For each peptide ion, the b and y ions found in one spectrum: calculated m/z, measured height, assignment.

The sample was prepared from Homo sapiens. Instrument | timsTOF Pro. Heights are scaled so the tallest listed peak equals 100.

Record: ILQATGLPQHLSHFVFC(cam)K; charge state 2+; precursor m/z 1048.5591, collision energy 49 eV
454.212 <100> y3
527.319 <53> b5
584.340 <55> b6
700.349 <87> y5
837.408 <64> y6
924.440 <66> y7
1037.524 <85> y8
1172.679 <46> b11
1399.694 <68> y11

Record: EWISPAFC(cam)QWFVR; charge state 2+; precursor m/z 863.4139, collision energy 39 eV
316.129 <70> b2
429.213 <55> b3
607.335 <37> y4
684.335 <49> b6
735.394 <32> y5
895.424 <100> y6
1042.493 <39> y7
1119.493 <32> b9
1210.583 <41> y9
1297.615 <39> y10

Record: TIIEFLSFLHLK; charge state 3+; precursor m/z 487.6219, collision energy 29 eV
215.139 <73> b2
397.256 <90> y3
510.340 <66> y4
623.863 <100> y10 2+
657.408 <72> y5
744.440 <60> y6
857.524 <48> y7
1004.593 <37> y8
1133.635 <46> y9

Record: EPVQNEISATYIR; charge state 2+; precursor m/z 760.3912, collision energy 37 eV
288.203 <12> y2
326.171 <59> b3
451.266 <27> y3
552.314 <38> y4
623.351 <41> y5
710.383 <84> y6
810.399 <38> b7
823.467 <52> y7
952.510 <100> y8
1066.553 <28> y9
1194.611 <26> y10

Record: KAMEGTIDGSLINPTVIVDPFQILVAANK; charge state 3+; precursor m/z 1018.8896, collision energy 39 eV
332.193 <64> y3
403.230 <76> y4
550.827 <64> y10 2+
608.340 <38> y11 2+
608.816 <54> b12 2+
657.874 <78> y12 2+
728.466 <60> y7
731.376 <35> b7
764.887 <80> b15 2+
814.422 <91> b16 2+
863.001 <100> y16 2+
870.964 <56> b17 2+
903.424 <39> b9
920.022 <69> y17 2+
920.498 <90> b18 2+
978.011 <57> b19 2+
990.456 <15> b10
1100.646 <71> y10
1103.540 <40> b11
1215.673 <74> y11
1216.624 <62> b12
1314.742 <38> y12
1330.667 <51> b13
1427.826 <73> y13

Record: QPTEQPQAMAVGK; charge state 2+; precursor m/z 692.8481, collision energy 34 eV
374.240 <83> y4
456.209 <99> b4
576.317 <100> y6
801.429 <91> y8
929.487 <77> y9
1011.456 <75> b9
1058.530 <86> y10

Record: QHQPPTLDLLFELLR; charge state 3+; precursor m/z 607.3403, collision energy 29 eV
394.183 <43> b3
401.287 <53> y3
459.227 <47> b8 2+
530.330 <53> y4
645.846 <67> b11 2+
677.398 <100> y5
689.337 <58> b6
790.482 <25> y6
903.566 <47> y7
917.448 <31> b8
1018.593 <31> y8
1030.532 <25> b9

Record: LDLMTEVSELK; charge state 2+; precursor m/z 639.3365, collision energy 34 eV
229.118 <65> b2
342.202 <84> b3
389.239 <51> y3
476.271 <42> y4
575.340 <33> y5
704.383 <19> y6
805.430 <100> y7
936.471 <53> y8
1049.555 <32> y9
1131.560 <29> b10
1164.582 <12> y10

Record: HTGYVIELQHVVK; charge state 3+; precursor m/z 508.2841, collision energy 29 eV
239.114 <47> b2
246.181 <31> y2
345.250 <16> y3
457.243 <23> b8 2+
459.199 <68> b4
482.309 <54> y4
483.293 <38> y8 2+
521.272 <46> b9 2+
558.267 <100> b5
610.367 <21> y5
639.336 <32> b11 2+
671.351 <57> b6
688.870 <29> b12 2+
693.393 <28> y12 2+
723.451 <53> y6
800.394 <42> b7
852.494 <56> y7
913.478 <55> b8
965.578 <21> y8
1041.536 <32> b9
1064.646 <24> y9
1227.710 <15> y10

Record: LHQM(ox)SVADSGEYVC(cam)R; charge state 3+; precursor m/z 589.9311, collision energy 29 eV
335.150 <27> y2
434.218 <14> y3
526.244 <14> b4
597.281 <100> y4
613.276 <28> b5
712.345 <13> b6
726.324 <18> y5
783.345 <22> y6
783.382 <18> b7
870.377 <21> y7
898.409 <18> b8
985.404 <23> y8
985.441 <15> b9
1056.442 <13> y9

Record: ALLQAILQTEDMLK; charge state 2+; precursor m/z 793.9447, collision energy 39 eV
391.237 <24> y3
426.271 <46> b4
497.308 <33> b5
506.264 <40> y4
610.392 <42> b6
635.307 <100> y5
723.476 <35> b7
736.355 <38> y6
864.413 <28> y7
977.497 <36> y8
1090.581 <41> y9
1161.618 <81> y10
1289.677 <36> y11

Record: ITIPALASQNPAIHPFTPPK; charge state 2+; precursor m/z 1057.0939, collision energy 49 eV
328.223 <69> b3
341.218 <74> y3
496.313 <77> b5
680.434 <49> b7
686.387 <77> y6
767.466 <74> b8
823.446 <63> y7
895.525 <58> b9
936.530 <9> y8
1104.620 <73> y10
1218.663 <100> y11
1433.754 <17> y13
1504.791 <62> y14